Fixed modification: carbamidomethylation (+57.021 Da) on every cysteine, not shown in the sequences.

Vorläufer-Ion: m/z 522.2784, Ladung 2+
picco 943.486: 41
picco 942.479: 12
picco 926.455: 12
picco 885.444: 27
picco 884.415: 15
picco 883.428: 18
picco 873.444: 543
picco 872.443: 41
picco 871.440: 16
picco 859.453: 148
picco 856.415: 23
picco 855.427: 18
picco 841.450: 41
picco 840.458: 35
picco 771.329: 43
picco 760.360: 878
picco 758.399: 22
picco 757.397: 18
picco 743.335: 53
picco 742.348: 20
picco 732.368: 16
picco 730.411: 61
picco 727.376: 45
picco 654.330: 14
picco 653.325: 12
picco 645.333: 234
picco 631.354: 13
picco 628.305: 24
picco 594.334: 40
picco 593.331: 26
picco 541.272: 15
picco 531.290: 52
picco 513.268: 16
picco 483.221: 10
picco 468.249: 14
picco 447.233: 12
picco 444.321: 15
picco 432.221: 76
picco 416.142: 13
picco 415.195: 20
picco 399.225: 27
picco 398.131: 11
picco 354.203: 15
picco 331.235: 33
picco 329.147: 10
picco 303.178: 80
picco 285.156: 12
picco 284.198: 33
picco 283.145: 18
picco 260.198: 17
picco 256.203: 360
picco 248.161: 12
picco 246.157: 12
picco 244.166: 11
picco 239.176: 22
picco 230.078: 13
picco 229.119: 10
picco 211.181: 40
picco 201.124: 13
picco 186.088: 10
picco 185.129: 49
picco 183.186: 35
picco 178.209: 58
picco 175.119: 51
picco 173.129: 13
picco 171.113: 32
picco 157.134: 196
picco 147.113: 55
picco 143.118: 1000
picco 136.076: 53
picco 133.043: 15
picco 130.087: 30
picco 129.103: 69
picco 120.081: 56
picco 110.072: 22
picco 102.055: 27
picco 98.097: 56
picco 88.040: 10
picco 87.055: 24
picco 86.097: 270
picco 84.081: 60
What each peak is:
  86.097 imm. L/I
  87.055 imm. N
  88.040 imm. D
  143.118 a2
  171.113 b2
  186.088 int(NA)
  201.124 int(LN[+0.9840]-28)
  229.119 int(LN[+0.9840])
  230.078 int(N[+0.9840]N)
  246.157 y2
  256.203 a3
  284.198 b3
  285.156 int(NAV)
  399.225 b4
  513.268 b5
  531.290 y5
  628.305 y6-17
  645.333 y6
  742.348 y7-18
  743.335 y7-17
  760.360 y7
  855.427 y8-18
  856.415 y8-17
  873.444 y8
Match: GLLN[+0.9840]NAVDRA, 95%; alternatively GLLN[+0.9840]NVADRA, 5%
Monoisotopic mass: 1042.5407 Da; Intensity explained: 65%; Bonds covered: 5 of 9

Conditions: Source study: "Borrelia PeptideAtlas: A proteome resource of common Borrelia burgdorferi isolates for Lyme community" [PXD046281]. The origin of the sample is Borreliella burgdorferi. Experimental condition: run type: fraction series; strain: B31-5A4; extract: total proteome, high pH reversed-phase fractionation; fraction: fraction 8.